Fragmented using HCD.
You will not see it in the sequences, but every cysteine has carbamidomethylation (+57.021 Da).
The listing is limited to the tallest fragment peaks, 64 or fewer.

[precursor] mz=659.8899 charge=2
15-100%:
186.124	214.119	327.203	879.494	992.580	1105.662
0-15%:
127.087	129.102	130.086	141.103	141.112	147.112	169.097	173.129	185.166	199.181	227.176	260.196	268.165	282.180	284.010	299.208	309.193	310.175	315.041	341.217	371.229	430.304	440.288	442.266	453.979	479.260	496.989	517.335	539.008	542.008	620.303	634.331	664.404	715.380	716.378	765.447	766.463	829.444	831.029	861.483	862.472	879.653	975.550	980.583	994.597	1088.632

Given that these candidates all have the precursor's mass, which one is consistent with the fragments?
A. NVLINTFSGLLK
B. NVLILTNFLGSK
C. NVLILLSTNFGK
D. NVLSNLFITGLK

NVLINTFSGLLK, labeled A.

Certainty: 0.99
Annotation: 129.102 = y(1)-H2O; 130.086 = y(1)-NH3; 147.112 = y(1); 186.124 = a(2); 199.181 = internal LI-CO; 214.119 = b(2); 227.176 = internal LI; 260.196 = y(2); 299.208 = a(3); 309.193 = b(3)-H2O; 310.175 = b(3)-NH3; 327.203 = b(3); 341.217 = internal LIN; 371.229 = internal SGLL; 430.304 = y(4); 440.288 = b(4); 442.266 = internal LINT; 517.335 = y(5); 664.404 = y(6); 765.447 = y(7); 861.483 = y(8)-H2O; 862.472 = y(8)-NH3; 879.494 = y(8); 975.550 = y(9)-NH3; 992.580 = y(9); 1088.632 = y(10)-NH3; 1105.662 = y(10)